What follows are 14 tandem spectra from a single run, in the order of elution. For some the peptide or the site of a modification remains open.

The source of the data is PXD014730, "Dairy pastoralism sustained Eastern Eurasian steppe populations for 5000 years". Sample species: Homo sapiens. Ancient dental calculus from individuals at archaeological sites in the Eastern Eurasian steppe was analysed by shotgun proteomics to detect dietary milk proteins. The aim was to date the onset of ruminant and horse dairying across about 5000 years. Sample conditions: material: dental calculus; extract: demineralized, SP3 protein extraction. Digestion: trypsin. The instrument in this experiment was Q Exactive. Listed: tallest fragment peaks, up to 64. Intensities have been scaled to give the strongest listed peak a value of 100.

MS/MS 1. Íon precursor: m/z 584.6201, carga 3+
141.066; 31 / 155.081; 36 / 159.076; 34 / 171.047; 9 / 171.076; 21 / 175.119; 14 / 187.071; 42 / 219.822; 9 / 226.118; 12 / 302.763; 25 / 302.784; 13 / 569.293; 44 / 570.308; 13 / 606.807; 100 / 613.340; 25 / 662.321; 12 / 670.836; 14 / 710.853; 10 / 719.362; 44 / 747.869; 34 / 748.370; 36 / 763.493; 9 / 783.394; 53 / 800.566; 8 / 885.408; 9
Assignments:
mz,ion
155.081,internal-GP
159.076,a2
171.076,internal-GP[+15.9949]
175.119,y1
187.071,b2
226.118,internal-PQ
569.293,y11-H2O++
606.807,y12++
613.340,y6
662.321,y13-NH3++
670.836,y13++
710.853,y14-NH3++
719.362,y14++
747.869,y15++
748.370,y15++ isotope
783.394,y16++
Putative peptide: GEAGPQGP[+15.9949]RGSEGPQGVR - 0.30

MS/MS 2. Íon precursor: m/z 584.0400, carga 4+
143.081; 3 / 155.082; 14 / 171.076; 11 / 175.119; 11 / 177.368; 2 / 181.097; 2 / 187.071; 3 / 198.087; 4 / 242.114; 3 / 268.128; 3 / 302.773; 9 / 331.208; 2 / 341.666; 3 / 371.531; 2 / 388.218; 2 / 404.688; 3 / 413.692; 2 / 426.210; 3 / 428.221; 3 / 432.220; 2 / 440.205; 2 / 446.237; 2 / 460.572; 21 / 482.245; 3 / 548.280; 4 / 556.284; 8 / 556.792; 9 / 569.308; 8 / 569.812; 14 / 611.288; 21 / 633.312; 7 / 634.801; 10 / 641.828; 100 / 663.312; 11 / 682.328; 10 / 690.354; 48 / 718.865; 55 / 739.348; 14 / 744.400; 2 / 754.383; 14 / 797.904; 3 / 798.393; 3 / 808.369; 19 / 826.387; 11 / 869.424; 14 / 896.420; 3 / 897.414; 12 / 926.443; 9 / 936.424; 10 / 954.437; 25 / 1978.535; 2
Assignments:
mz,ion
143.081,internal-P[+15.9949]G-CO
155.082,internal-GP
171.076,internal-P[+15.9949]G
175.119,y1
187.071,internal-GE
268.128,internal-GPP[+15.9949]
341.666,b7++
371.531,y11+++
404.688,b9-H2O++
413.692,b9++
428.221,y13+++
432.220,y4
440.205,b10-H2O++
460.572,y14+++
482.245,b5
548.280,y11-NH3++
556.792,y11++
611.288,b6
633.312,y13-NH3++
641.828,y13++
682.328,b7
690.354,y14++
718.865,y15++
739.348,b8
754.383,y16++
797.904,y17++
808.369,b9-H2O
869.424,a10
897.414,b10
926.443,y20++
936.424,b11-H2O
954.437,b11
Putative peptide: RGPNGEAGSAGPP[+15.9949]GPP[+15.9949]GLRGSP[+15.9949]GSR - 0.35

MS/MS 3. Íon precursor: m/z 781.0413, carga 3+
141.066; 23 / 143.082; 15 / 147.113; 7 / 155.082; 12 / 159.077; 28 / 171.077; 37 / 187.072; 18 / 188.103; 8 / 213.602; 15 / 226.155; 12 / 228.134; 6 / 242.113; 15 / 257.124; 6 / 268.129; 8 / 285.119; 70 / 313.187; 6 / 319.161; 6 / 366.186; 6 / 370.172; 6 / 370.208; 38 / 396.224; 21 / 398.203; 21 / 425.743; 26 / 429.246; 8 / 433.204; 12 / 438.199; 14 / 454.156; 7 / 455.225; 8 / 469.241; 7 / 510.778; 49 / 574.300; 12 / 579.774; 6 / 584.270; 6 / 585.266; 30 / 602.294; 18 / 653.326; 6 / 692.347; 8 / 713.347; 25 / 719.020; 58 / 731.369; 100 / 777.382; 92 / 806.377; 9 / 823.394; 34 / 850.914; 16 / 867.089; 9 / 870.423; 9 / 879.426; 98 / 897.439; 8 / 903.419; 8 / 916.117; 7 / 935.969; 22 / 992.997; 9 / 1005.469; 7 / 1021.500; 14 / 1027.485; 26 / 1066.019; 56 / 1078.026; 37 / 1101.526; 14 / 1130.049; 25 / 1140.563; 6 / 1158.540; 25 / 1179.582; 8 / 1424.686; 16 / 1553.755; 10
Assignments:
mz,ion
143.082,internal-P[+15.9949]G-CO
147.113,y1
155.082,internal-GP
159.077,a2
171.077,internal-P[+15.9949]G
187.072,b2
226.155,internal-PK
228.134,internal-NI
268.129,internal-P[+15.9949]GP
285.119,internal-P[+15.9949]GN
319.161,y3
366.186,y7++
396.224,internal-P[+15.9949]GPK
398.203,internal-P[+15.9949]GNI
433.204,y4
454.156,b5-NH3
455.225,internal-P[+15.9949]GNIG
579.774,y12++
584.270,b6
585.266,internal-P[+15.9949]GKNGD
602.294,internal-P[+15.9949]GNIGF
692.347,y14++
719.020,y22+++
731.369,y7
777.382,y16++
850.914,y17++
870.423,y18-H2O++
879.426,y18++
903.419,y9
935.969,y19++
992.997,y20++
1021.500,y21++
1078.026,y22++
1101.526,y11
1158.540,y12
1553.755,y16
Putative peptide: GEP[+15.9949]GNIGFP[+15.9949]GPKGPTGDP[+15.9949]GKNGDK - 0.75

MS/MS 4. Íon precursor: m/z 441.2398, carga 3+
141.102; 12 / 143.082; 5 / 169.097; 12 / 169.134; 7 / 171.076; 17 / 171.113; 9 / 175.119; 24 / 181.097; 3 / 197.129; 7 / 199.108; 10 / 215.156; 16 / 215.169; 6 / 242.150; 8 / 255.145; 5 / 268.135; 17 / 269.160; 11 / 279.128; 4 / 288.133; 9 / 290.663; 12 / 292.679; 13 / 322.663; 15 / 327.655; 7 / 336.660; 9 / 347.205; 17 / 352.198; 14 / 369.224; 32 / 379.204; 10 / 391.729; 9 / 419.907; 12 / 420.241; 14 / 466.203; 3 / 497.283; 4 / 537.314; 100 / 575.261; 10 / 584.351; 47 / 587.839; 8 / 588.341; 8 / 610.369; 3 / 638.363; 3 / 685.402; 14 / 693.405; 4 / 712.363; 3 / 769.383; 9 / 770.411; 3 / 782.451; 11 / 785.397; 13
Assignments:
mz,ion
141.102,internal-PA-CO
169.097,internal-PA
175.119,y1
181.097,b2-CH4SO
255.145,y2-NH3
269.160,y5++
279.128,b5-H2O++
288.133,b5++
327.655,b6-H2O++
336.660,b6++
352.198,y3-NH3
369.224,y3
419.907,p-CH4SO+++
420.241,p-CH4SO+++ isotope
537.314,y5
575.261,b5
587.839,y11++
588.341,y11++ isotope
638.363,internal-PSRSPL
785.397,b7
Putative peptide: M[+15.9949]PSRSPLPAPPR - 0.40

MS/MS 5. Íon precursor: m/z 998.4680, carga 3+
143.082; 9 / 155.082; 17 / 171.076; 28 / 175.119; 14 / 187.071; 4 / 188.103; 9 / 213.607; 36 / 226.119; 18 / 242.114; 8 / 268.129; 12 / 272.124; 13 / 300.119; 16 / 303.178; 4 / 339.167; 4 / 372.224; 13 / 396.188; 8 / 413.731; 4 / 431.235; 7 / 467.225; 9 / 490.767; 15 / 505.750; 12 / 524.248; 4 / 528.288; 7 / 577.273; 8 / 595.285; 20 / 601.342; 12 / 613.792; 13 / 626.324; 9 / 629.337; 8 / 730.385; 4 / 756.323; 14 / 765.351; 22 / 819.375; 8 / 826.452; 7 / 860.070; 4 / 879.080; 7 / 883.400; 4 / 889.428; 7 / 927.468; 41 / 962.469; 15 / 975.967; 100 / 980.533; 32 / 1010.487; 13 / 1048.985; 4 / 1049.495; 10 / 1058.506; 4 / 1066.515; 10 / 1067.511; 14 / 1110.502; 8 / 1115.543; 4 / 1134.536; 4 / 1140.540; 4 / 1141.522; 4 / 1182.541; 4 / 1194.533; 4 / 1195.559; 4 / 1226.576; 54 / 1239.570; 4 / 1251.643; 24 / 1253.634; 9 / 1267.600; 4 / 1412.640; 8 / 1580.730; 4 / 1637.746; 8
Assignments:
mz,ion
155.082,b2
175.119,y1
226.119,b3
303.178,y2
413.731,y8++
431.235,y4
490.767,y10++
601.342,y6
826.452,y8
980.533,y10
Putative peptide: GPAGPPGEKGEPGDDGPSGAEGPPGPQGLAGQR - 0.90

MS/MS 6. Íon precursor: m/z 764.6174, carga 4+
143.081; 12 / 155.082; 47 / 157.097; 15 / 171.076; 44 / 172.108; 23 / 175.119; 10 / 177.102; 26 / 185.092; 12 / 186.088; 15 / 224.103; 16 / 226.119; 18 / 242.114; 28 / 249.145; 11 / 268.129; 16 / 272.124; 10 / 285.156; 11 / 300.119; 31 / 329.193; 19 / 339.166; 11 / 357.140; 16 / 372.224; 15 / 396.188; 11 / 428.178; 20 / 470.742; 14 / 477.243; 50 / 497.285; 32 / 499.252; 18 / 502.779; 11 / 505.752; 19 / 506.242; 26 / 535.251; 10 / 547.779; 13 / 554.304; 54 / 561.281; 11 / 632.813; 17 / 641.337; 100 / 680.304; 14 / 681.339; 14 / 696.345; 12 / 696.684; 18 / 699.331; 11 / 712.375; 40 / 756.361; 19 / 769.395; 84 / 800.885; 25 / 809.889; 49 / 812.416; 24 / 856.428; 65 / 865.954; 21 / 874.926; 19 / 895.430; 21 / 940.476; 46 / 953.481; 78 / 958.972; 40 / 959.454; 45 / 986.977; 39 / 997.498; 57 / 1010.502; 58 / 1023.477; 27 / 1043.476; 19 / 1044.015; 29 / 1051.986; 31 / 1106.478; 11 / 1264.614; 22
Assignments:
mz,ion
143.081,internal-P[+15.9949]G-CO
155.082,internal-GP
157.097,internal-PS-CO
171.076,internal-P[+15.9949]G
175.119,y1
185.092,internal-PS
186.088,internal-QG
224.103,internal-GPS-H2O
226.119,internal-GPA
242.114,internal-GPS
249.145,y5++
268.129,internal-GPP[+15.9949]
300.119,internal-P[+15.9949]GE
329.193,y3
396.188,internal-QGPP[+15.9949]
428.178,internal-P[+15.9949]GEQ
470.742,b9++
477.243,y11++
497.285,y5
499.252,b10++
505.752,y12++
535.251,internal-PP[+15.9949]GPP[+15.9949]G
547.779,b11++
554.304,y6
632.813,b13++
641.337,y7
681.339,b14++
699.331,b7
712.375,y8
769.395,y9
800.885,b17-H2O++
809.889,b17++
812.416,b8
856.428,y10
940.476,b9
953.481,y11
959.454,b20++
997.498,b10
1010.502,y12
1023.477,b21++
1043.476,b22-NH3++
1051.986,b22++
1264.614,b13
Putative peptide: GHRGFSGLQGPP[+15.9949]GPP[+15.9949]GSP[+15.9949]GEQGPSGASGPAGPR - 0.70

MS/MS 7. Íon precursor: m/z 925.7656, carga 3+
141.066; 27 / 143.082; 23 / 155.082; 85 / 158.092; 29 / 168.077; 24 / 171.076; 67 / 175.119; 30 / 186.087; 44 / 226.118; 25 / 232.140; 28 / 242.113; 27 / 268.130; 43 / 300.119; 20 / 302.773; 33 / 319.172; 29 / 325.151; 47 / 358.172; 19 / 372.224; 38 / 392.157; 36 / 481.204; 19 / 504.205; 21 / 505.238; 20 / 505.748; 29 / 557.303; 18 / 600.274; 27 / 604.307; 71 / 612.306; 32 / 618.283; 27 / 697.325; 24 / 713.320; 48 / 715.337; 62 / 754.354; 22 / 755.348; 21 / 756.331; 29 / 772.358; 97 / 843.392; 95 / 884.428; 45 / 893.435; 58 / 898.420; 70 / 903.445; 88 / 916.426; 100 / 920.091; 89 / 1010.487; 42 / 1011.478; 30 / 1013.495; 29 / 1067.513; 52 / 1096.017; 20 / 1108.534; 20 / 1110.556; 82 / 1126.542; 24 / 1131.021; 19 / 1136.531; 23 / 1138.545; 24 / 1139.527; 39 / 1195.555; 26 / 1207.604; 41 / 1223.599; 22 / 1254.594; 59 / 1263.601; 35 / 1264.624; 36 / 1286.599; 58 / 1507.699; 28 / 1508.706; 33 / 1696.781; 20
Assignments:
mz,ion
143.082,internal-GP[+15.9949]-CO
155.082,internal-GP
158.092,a2
168.077,b2-H2O
171.076,internal-GP[+15.9949]
175.119,y1
186.087,b2
226.118,internal-AGP
232.140,y2
242.113,internal-GPS
268.130,internal-P[+15.9949]GP
300.119,internal-P[+15.9949]GE
319.172,y3
325.151,internal-GPP[+15.9949]G
358.172,y7++
481.204,b6-NH3
505.238,y5
600.274,y6-H2O
604.307,y13++
618.283,y6
697.325,y7-H2O
715.337,y7
754.354,y8-H2O
756.331,b16++
772.358,y8
843.392,y9
920.091,p-NH3+++
1013.495,y11
1096.017,y23++
1110.556,y12
1131.021,y24-NH3++
1139.527,y24++
1207.604,y13
1264.624,y14
1286.599,y28-H2O++
1508.706,y16
Putative peptide: QGPSGASGERGP[+15.9949]P[+15.9949]GPM[+15.9949]GPPGLAGPP[+15.9949]GESGR - 0.25; or QGPSGASGERGPP[+15.9949]GP[+15.9949]M[+15.9949]GPPGLAGPP[+15.9949]GESGR - 0.20; or QGPSGASGERGP[+15.9949]P[+15.9949]GP[+15.9949]MGPPGLAGPP[+15.9949]GESGR - 0.15

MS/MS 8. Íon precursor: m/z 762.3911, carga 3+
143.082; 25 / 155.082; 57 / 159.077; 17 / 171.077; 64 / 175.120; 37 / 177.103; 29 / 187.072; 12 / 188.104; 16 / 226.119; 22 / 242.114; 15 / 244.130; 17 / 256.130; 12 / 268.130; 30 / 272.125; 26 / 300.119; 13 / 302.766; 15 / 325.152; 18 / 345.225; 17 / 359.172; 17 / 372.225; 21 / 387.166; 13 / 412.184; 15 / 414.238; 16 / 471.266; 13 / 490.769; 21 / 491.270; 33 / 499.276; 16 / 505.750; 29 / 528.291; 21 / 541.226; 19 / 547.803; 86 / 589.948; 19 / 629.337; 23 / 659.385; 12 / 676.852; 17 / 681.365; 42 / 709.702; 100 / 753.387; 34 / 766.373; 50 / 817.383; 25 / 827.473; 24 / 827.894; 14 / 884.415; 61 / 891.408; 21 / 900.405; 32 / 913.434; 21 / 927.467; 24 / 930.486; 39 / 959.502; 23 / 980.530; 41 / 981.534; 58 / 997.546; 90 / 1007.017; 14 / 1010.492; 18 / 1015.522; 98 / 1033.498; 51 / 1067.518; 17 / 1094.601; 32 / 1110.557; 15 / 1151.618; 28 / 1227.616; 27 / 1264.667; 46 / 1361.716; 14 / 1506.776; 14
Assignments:
mz,ion
159.077,b2
175.120,y1
226.119,internal-GPA
242.114,internal-GPS
256.130,b3
268.130,internal-GPP[+15.9949]
325.152,internal-GPP[+15.9949]G
345.225,y3
412.184,internal-P[+15.9949]GPSG
414.238,y8++
499.276,y10++
547.803,y11++
659.385,y6
681.365,y14++
709.702,y23+++
753.387,y16++
827.473,y8
930.486,y20++
997.546,y10
1007.017,y22-NH3++
1015.522,y22++
1094.601,y11
1151.618,y12
1264.667,y13
1361.716,y14
Putative peptide: TGPP[+15.9949]GPSGISGPP[+15.9949]GPP[+15.9949]GPAGKEGLR - 0.70

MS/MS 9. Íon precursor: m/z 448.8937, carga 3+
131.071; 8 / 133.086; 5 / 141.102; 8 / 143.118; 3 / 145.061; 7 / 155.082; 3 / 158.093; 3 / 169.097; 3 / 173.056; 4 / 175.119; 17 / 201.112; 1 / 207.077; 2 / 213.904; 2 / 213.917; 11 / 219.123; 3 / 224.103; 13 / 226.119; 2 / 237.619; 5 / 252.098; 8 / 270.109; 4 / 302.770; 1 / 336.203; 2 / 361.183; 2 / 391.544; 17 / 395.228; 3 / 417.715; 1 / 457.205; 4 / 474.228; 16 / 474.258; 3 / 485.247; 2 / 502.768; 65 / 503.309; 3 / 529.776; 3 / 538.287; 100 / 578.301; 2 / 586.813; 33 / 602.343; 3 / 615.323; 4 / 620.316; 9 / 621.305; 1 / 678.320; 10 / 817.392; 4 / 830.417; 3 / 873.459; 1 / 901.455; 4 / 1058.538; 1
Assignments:
mz,ion
141.102,internal-PA-CO
145.061,a2
155.082,internal-GP
158.093,y1-NH3
169.097,internal-PA
173.056,b2
175.119,y1
226.119,internal-GPA
237.619,y4++
252.098,b3-H2O
270.109,b3
361.183,y3
391.544,y11+++
417.715,y7++
457.205,y4-NH3
474.228,y4
474.258,y8++
502.768,y9++
529.776,y10-NH3++
538.287,y10++
578.301,y11-NH3++
586.813,y11++
615.323,y12++
621.305,y5
678.320,y6
817.392,y7-NH3
1058.538,y10-NH3
Putative peptide: DGPAGLRGFP[+15.9949]GER - 0.90

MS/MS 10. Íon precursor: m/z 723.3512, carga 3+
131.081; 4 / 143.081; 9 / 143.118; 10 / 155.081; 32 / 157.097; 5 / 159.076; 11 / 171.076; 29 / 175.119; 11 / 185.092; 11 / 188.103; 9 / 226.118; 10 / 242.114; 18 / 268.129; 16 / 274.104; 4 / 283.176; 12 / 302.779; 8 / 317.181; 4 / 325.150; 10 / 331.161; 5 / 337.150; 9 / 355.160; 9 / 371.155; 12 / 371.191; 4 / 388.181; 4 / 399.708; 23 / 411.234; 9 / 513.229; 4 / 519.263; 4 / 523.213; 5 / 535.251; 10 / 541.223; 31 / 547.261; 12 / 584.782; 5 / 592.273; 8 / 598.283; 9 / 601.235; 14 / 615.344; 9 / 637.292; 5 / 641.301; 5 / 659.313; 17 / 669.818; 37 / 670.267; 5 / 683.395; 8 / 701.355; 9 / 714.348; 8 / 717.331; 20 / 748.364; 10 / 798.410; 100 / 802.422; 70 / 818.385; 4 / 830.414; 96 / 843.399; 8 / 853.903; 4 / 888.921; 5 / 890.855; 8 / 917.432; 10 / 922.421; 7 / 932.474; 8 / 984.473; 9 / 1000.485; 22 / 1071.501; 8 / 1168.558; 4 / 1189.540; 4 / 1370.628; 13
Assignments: none made
Putative peptide: unknown

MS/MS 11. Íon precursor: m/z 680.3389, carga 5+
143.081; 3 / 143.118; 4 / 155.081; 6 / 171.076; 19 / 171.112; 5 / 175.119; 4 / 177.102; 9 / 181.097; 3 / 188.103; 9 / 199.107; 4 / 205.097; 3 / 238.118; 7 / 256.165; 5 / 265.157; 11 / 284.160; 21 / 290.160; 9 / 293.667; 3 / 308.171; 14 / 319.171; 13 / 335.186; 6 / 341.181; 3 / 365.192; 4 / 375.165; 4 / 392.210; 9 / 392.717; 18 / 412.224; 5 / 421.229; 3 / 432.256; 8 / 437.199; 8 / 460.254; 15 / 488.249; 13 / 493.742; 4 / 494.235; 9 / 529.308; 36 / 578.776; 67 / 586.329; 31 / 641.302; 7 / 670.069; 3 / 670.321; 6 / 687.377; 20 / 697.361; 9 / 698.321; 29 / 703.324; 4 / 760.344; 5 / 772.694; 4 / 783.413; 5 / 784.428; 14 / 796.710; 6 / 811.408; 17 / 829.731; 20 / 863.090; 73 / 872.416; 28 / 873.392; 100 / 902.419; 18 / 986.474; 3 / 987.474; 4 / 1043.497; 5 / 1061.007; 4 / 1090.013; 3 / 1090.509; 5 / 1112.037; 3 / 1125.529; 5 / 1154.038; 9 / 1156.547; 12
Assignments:
mz,ion
143.081,internal-AA
143.118,a2
155.081,internal-GP
171.076,internal-P[+15.9949]G
171.112,b2
175.119,y1
177.102,internal-FG-CO
181.097,internal-PT-H2O
199.107,internal-PT
205.097,internal-FG
265.157,y5++
284.160,internal-GLP[+15.9949]
290.160,b3-H2O
293.667,y6++
308.171,b3
319.171,y3
335.186,y7-H2O++
341.181,internal-GLP[+15.9949]G
365.192,b4
392.717,y8++
412.224,y9-H2O++
421.229,y9++
432.256,y4
494.235,b5
529.308,y5
586.329,y6
641.302,b6
687.377,y7
698.321,b7
783.413,a8
784.428,y8
811.408,b8
863.090,y28+++
Putative peptide: GLHGEFGLP[+15.9949]GP[+15.9949]AGPRGERGPP[+15.9949]GESGAAGPTGPIGSR - 0.10; or GLHGEFGLP[+15.9949]GPAGP[+15.9949]RGERGPP[+15.9949]GESGAAGPTGPIGSR - 0.10; or GLHGEFGLP[+15.9949]GPAGPRGERGP[+15.9949]P[+15.9949]GESGAAGPTGPIGSR - 0.10

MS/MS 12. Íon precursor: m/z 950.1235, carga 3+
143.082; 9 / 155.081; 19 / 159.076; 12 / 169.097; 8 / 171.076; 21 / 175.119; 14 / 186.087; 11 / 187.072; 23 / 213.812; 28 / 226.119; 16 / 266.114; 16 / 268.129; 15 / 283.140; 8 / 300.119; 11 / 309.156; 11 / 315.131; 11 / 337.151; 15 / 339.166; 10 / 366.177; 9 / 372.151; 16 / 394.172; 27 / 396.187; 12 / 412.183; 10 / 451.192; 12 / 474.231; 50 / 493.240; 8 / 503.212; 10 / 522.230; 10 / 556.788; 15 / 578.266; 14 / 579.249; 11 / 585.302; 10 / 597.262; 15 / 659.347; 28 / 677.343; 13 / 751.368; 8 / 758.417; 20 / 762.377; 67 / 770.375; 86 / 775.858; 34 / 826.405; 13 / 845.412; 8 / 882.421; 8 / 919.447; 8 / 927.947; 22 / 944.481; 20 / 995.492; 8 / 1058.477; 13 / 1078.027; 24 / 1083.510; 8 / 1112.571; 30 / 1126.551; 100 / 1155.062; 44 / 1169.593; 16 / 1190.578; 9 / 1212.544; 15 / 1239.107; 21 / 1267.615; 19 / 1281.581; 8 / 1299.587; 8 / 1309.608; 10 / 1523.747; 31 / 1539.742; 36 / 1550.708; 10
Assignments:
mz,ion
155.081,b2
175.119,y1
283.140,b4
585.302,y9-NH3++
1169.593,y9-NH3
Putative peptide: GPGASGEQPEPGEAAAGGAAEEARRLEQR - 0.35

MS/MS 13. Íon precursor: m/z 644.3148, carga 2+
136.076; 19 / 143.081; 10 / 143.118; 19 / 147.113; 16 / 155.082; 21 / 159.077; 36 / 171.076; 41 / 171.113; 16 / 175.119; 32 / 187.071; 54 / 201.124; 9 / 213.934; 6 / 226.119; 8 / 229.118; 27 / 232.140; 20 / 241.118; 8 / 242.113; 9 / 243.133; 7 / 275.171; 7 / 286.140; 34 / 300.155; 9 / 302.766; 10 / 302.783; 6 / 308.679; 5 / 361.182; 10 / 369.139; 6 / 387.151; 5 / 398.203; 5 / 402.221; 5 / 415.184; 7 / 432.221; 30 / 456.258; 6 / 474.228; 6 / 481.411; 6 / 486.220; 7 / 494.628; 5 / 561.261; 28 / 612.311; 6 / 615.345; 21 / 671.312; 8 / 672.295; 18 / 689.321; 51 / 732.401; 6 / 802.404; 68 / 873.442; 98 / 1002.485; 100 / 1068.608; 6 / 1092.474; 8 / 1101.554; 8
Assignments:
mz,ion
143.118,internal-AV-CO
159.077,a2
171.113,internal-AV
175.119,y1
187.071,b2
201.124,internal-VQ[+0.9840]-CO
229.118,internal-VQ[+0.9840]
232.140,y2
286.140,b3
300.155,internal-AVQ[+0.9840]
361.182,y3
387.151,internal-EAQ[+0.9840]G
415.184,b4
432.221,y4
486.220,b5
561.261,y5
671.312,y6-H2O
672.295,y6-NH3
689.321,y6
802.404,y7
873.442,y8
1002.485,y9
1101.554,y10
Putative peptide: DAVQ[+0.9840]ALQEAQ[+0.9840]GR - 0.99

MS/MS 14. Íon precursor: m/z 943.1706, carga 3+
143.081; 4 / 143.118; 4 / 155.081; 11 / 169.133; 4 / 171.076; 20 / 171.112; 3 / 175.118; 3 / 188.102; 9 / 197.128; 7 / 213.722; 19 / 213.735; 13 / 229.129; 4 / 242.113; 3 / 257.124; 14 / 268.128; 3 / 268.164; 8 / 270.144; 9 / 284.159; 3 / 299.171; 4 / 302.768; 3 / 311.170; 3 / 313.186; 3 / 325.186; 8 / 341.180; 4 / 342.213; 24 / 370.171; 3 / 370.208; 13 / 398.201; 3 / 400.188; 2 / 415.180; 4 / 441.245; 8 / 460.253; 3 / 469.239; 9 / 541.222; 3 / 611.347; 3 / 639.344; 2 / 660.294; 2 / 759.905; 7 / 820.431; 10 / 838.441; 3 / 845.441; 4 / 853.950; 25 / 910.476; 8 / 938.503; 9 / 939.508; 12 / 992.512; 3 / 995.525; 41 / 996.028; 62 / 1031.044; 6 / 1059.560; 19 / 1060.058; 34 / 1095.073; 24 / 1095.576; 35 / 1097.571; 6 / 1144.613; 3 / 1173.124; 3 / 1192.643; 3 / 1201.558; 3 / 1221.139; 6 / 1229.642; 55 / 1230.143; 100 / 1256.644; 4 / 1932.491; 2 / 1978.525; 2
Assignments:
mz,ion
175.118,y1
229.129,y2-NH3
242.113,internal-GAP[+15.9949]
257.124,b4
268.128,internal-P[+15.9949]GP
270.144,internal-P[+15.9949]GV
284.159,internal-GLP[+15.9949]
299.171,internal-VAGA
311.170,internal-GPVG
313.186,internal-AAGL
325.186,internal-PVGA
341.180,internal-GLP[+15.9949]G
342.213,a5
370.208,b5
398.201,internal-P[+15.9949]GVAG
469.239,internal-P[+15.9949]GVAGA
611.347,a8
639.344,b8
759.905,y17-H2O++
820.431,b11-H2O
838.441,b11
845.441,y19-NH3++
853.950,y19++
995.525,y22++
996.028,y22++ isotope
1031.044,y23++
1059.560,y24++
1060.058,y24++ isotope
1095.073,y25++
1095.576,y25++ isotope
1097.571,y13
1144.613,y26++
1173.124,y27++
1192.643,y14-H2O
1221.139,y28-NH3++
1229.642,y28++
1230.143,y28++ isotope
Putative peptide: GAAGLP[+15.9949]GVAGAP[+15.9949]GLP[+15.9949]GP[+15.9949]RGIP[+15.9949]GPVGAAGATGAR - 0.35